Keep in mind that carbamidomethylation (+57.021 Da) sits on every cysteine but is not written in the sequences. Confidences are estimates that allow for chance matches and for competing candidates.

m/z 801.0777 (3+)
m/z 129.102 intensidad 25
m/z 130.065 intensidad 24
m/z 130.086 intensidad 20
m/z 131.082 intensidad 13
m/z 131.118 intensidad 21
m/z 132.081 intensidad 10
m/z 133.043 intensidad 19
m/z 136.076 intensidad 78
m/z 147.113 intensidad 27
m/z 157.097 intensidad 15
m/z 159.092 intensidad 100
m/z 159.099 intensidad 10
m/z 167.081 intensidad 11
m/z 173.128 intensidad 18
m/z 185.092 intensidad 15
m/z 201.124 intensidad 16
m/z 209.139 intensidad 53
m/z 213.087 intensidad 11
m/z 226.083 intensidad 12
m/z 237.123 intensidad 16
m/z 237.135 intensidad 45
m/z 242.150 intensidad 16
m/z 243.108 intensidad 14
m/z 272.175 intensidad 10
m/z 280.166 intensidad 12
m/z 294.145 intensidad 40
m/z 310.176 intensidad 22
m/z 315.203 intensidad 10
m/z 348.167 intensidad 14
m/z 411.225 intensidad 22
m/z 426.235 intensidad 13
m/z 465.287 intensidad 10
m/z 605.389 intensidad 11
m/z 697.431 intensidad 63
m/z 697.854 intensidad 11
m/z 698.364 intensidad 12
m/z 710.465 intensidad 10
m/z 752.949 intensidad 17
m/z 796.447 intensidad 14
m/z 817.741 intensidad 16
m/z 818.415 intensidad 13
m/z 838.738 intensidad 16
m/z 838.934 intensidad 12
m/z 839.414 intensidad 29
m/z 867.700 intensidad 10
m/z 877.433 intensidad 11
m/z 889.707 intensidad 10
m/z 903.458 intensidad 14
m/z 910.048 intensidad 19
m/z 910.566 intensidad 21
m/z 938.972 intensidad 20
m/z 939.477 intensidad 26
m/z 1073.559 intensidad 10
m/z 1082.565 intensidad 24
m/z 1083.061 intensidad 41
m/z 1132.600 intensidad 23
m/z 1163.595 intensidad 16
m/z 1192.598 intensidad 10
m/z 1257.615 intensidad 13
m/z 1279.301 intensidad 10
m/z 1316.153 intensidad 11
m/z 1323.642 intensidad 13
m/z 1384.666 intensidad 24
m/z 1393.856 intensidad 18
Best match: HVETLDDGQLRALLDEAITYK selected as M+1 (confidence 55%) or HVETLDDGQ[Deamidated]LRALLDEAITYK (confidence 25%)
A deamidated peptide is hard to tell from a heavier isotope of the unmodified one.
Assigned peaks for the first candidate:
129.102,y1-18
130.086,y1-17
136.076,immonium Y
147.113,y1
209.139,a2
237.135,b2
310.176,y2
411.225,y3
838.934,b15^2+
839.414,y7
903.458,b16^2+
938.972,b17^2+
939.477,b17^2+ 13C
1073.559,y19-18^2+
1082.565,y19^2+
1083.061,y19^2+ 13C

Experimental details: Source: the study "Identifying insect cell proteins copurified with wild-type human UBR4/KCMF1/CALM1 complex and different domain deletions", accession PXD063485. The sample is from Trichoplusia ni. Sample conditions: strain: High Five cells; material: purified recombinant human UBR4/KCMF1/CALM1 complex with copurified insect proteins; extract: HisTrap affinity and size-exclusion purification. The digesting enzyme was trypsin. Run on Orbitrap Exploris 480, fragmented with HCD.